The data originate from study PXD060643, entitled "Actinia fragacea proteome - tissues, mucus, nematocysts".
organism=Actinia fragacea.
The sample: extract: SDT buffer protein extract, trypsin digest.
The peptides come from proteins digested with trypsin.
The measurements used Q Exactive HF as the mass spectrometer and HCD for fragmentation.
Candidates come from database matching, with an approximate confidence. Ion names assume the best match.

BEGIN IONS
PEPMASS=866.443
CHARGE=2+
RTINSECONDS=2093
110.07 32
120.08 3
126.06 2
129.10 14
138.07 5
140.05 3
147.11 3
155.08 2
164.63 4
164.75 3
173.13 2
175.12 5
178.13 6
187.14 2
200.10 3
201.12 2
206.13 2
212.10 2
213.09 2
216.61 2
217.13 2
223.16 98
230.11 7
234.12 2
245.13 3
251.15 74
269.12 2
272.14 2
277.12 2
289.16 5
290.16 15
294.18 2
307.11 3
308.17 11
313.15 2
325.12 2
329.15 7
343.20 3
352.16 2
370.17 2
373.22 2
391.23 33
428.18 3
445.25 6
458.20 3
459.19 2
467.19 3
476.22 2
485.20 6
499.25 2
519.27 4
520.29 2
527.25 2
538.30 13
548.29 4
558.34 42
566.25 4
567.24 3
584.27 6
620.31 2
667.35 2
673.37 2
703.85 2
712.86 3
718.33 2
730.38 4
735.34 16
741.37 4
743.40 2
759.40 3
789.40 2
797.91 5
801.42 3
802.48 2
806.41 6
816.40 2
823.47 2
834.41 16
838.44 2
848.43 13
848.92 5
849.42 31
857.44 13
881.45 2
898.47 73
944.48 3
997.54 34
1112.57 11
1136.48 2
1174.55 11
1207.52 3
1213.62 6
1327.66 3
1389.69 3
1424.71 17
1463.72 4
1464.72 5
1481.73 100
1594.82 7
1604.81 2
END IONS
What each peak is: y1 = 175.12; y3 = 289.16; y5 = 445.25; y6 = 558.34; y7 = 673.37; y8 = 730.38; y9 = 801.42; y10 = 898.47; y11 = 997.54; y12 = 1112.57; y13 = 1213.62; y14 = 1327.66; y15 = 1424.71; y15++ = 712.86; y16 = 1481.73; y16++ = 741.37; y17 = 1594.82; y17++ = 797.91; b2 = 251.15; b3 = 308.17; b5 = 519.27; b6 = 620.31; b7 = 735.34; b8 = 834.41; b12 = 1174.55; y3-NH3 = 272.14; y10-NH3 = 881.45; y15-H2O++ = 703.85; y16-H2O = 1463.72; y16-NH3 = 1464.72; y17-NH3++ = 789.40; b3-H2O = 290.16; b8-H2O = 816.40; a2 = 223.16; a8 = 806.41; p-H2O++ = 857.44; internal GP = 155.08; internal PN = 212.10; internal GPN = 269.12; internal PNT = 313.15; internal GPNT = 370.17; internal PNTD = 428.18; internal PNTDV = 527.25; imm H = 110.07
Candidate sequences:
- HIGPNTDVPAGDIGVGGR (99%)
Modified residues: none; Calculated mass: 1730.8700 Da; Backbone bonds with an ion: 15 of 17; From protein: Glutamate dehydrogenase (LOC116301251, A0A6P8IH17); Location: 198-215; Observed mass: 1730.871 Da